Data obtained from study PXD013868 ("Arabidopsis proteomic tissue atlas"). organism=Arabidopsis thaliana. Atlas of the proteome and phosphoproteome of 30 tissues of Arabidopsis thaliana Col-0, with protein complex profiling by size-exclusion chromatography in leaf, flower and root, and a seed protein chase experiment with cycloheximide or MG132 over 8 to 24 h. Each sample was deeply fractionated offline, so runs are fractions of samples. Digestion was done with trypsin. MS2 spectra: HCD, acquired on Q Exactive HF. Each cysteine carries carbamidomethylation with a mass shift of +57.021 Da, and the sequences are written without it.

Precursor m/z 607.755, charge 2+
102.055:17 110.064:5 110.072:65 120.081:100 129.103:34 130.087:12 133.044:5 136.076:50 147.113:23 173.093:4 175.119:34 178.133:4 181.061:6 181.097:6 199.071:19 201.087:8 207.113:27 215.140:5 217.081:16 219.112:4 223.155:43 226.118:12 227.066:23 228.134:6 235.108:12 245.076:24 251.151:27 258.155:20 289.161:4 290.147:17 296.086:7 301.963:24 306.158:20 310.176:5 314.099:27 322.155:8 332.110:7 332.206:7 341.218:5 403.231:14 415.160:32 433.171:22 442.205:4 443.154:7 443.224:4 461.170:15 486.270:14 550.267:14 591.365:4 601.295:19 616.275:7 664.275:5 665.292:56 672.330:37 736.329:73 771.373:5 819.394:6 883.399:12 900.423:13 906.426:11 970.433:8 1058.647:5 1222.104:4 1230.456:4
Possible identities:
1) EDSFADM(ox)IDR [very strong]
PTMs: oxidation on M7
Molecular formula: C49H75N13O21S
Theoretical neutral mass: 1213.4921 Da
Intensity explained: 50%
Cleavages seen: 8 of 9
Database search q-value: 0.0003
Precursor neutral mass: 1213.495 Da
Peak assignments:
102.055 17 a1
110.064 5 none
110.072 65 none
120.081 100 F immonium
129.103 34 none
130.087 12 none
133.044 5 none
136.076 50 none
147.113 23 none
173.093 4 none
175.119 34 y1
178.133 4 none
181.061 6 none
181.097 6 none
199.071 19 none
201.087 8 none
207.113 27 internal SF-CO
215.140 5 none
217.081 16 a2
219.112 4 internal FA
223.155 43 none
226.118 12 none
227.066 23 b2-H2O
228.134 6 none
235.108 12 internal SF
245.076 24 b2
251.151 27 none
258.155 20 none
289.161 4 none
290.147 17 y2
296.086 7 none
301.963 24 none
306.158 20 none
310.176 5 none
314.099 27 b3-H2O
322.155 8 none
332.110 7 b3
332.206 7 none
341.218 5 none
403.231 14 y3
415.160 32 none
433.171 22 none
442.205 4 y7++
443.154 7 none
443.224 4 none
461.170 15 b4-H2O
486.270 14 y4-CH4SO
550.267 14 y4
591.365 4 none
601.295 19 y5-CH4SO
616.275 7 none
664.275 5 none
665.292 56 y5
672.330 37 y6-CH4SO
736.329 73 y6
771.373 5 none
819.394 6 none
883.399 12 y7
900.423 13 none
906.426 11 none
970.433 8 y8
1058.647 5 none
1222.104 4 none
1230.456 4 none